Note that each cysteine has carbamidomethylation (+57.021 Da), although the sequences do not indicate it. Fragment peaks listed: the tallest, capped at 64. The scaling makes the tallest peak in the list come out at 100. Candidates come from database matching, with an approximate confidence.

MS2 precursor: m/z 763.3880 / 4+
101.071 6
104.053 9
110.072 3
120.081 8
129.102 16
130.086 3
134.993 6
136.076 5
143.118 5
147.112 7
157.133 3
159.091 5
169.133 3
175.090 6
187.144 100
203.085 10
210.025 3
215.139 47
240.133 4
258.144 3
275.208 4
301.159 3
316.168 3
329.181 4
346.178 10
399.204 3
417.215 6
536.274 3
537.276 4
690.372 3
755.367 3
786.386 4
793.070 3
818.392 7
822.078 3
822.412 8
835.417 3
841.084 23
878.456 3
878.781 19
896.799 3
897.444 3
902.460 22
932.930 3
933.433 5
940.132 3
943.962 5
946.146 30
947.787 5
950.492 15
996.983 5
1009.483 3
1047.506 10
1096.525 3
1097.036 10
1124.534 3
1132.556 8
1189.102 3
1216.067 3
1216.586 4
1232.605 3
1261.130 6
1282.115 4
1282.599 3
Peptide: TLMALGSLAVTKNDGHYRGDPNWFMKK [high, 99%]
Modifications: none | Molecular formula: C136H212N38O38S2 | Precursor error: -1.2 ppm | Matched intensity: 84% | Protein: Transgelin (TAGLN, Q01995) | Species: Homo sapiens | Measured neutral mass: 3049.523 Da
Explained peaks:
187.144	a2
215.139	b2
946.146	y25^3
841.084	y22^3
902.460	y24^3
878.781	y23^3
129.102	y1-18
950.492	y7
203.085	int. MA
1097.036	y18^2
1047.506	y17^2
346.178	b3
104.053	imm. M
1132.556	y19^2
120.081	imm. F
822.412	y21^3 13C
818.392	y13^2
147.112	y1
1261.130	y22^2
175.090	int. MA-28
417.215	b4
136.076	imm. Y
933.433	y15^2 13C
159.091	imm. W
996.983	y16^2
275.208	y2
329.181	int. ALGS
537.276	b16^3
240.133	int. LGS-18
1189.102	y20^2
258.144	int. LGS
316.168	int. LMA
110.072	imm. H
878.456	b17-17^2
130.086	y1-17
932.930	y15^2
793.070	y20^3
399.204	b4-18
755.367	y19^3
1232.605	y21^2
822.078	y21^3

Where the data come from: The sample is from Homo sapiens. Sample details: run type: fraction series; material: ureter tissue; clinical group: healthy; extract: whole tissue protein extract, OFFGel isoelectric focusing prefractionation, tryptic digest; method: Q Exactive, 120 min reversed-phase gradient, DDA; fraction: OFFGel fraction 8. Digestion protease: trypsin. Ion dissociation was performed by HCD.